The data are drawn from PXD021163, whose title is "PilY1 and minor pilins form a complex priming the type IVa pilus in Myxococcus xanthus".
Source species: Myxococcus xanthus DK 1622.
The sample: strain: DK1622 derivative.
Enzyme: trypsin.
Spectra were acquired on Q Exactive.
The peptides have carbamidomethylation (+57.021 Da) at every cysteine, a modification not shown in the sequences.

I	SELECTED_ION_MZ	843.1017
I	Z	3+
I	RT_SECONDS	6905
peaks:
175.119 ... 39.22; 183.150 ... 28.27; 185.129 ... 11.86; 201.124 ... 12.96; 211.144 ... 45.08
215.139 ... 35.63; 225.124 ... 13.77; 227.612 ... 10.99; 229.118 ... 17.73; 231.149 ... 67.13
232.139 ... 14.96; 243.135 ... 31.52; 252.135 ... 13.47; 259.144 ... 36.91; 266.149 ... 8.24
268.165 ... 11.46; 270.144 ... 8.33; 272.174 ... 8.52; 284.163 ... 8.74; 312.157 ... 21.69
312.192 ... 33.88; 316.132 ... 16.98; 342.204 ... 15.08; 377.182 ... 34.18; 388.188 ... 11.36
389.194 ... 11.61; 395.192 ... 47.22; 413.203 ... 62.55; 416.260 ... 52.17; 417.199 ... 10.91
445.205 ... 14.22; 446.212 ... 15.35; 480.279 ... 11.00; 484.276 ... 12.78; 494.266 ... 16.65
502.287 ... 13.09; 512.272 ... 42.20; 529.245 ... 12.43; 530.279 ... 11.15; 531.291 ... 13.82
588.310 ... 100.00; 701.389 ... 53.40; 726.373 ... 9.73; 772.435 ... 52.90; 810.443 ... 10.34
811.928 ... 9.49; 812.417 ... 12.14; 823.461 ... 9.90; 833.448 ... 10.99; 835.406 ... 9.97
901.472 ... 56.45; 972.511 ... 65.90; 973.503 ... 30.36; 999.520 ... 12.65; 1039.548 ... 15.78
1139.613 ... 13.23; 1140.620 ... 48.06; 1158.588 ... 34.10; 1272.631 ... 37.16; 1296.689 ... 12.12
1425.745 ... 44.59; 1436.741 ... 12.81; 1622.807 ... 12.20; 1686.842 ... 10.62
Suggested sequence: ELSTVPLTPAM(+15.99)VNWAEALGDAIGR [0.99]
Modified residues: oxidation on M11; Molecular formula: C111H179N29O36S; Calculated monoisotopic mass: 2526.2788 Da; Precursor mass error: +1.8 ppm; Bonds covered: 14 of 23; Observed mass: 2526.283 Da; Order not shown by the fragments: E1-L2, S3-V5, P6-T8, P9-V12, A21-I22
Identified fragments: y6+ at 588.310; y10+ at 972.511; b4-H2O+ at 413.203; y9+ at 901.472; y7+ at 701.389; y8+ at 772.435; y4+ at 416.260; internal PL at 211.144; b5-H2O+ at 512.272; y1+ at 175.119; y12+ at 1272.631; a2+ at 215.139; y11+ at 1158.588; internal PLT at 312.192; b2+ at 243.135; internal PL-CO at 183.150; b3-H2O+ at 312.157; internal PAM(+15.99) at 316.132; y2+ at 232.139; y5+ at 531.291; b2-H2O+ at 225.124; internal TPA-H2O at 252.135; a5+ at 502.287; internal LS at 201.124; y19++ at 999.520; internal PAM(+15.99)VN at 529.245; internal AL at 185.129; b5+ at 530.279; internal PLTPA at 480.279; y16+ at 1686.842; y16-NH3++ at 835.406; b8-H2O+ at 823.461; internal TPA at 270.144; y5++ at 266.149